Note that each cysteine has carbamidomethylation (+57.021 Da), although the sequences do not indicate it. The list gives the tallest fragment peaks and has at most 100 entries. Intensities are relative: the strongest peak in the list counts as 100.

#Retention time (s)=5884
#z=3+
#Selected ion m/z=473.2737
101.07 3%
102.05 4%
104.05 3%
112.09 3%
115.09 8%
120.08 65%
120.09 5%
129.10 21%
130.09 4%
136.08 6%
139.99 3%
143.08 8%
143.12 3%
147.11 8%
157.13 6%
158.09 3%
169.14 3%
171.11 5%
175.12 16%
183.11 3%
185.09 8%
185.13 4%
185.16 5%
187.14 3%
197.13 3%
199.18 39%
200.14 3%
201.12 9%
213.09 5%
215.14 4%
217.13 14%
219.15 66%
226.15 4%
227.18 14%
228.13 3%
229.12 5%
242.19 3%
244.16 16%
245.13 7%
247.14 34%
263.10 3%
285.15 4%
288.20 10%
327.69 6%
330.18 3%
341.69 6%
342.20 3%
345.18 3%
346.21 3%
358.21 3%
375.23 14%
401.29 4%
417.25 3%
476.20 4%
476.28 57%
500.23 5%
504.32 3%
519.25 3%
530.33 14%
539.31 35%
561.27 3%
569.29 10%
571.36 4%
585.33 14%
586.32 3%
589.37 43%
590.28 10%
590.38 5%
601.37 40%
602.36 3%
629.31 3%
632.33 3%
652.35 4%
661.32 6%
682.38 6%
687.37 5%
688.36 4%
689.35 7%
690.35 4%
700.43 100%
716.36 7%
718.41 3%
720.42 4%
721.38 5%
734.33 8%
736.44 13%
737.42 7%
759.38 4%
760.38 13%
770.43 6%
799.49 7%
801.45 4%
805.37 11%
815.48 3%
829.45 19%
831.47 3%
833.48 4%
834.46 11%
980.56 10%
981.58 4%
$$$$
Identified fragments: 112.09 [immonium R-NH3], 120.08 [immonium F], 158.09 [y1-NH3], 175.12 [y1], 242.19 [b2], 288.20 [y2], 341.69 [b6(2+)], 358.21 [y3-NH3], 375.23 [y3], 417.25 [y7(2+)], 476.28 [y4], 571.36 [y5-H2O], 585.33 [b5], 589.37 [y5], 682.38 [b6], 736.44 [y6], 801.45 [a7], 815.48 [y7-H2O], 829.45 [b7], 833.48 [y7]
Rank 1: IKDDLPFLTSLR
Posterior probability: 0.70
Next best: LKDDLPFLTSLR, 0.25
These differ only by I and L, which have the same mass.

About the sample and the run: Proteins were digested with trypsin. Note that the data were acquired on Orbitrap Exploris 480 with HCD fragmentation.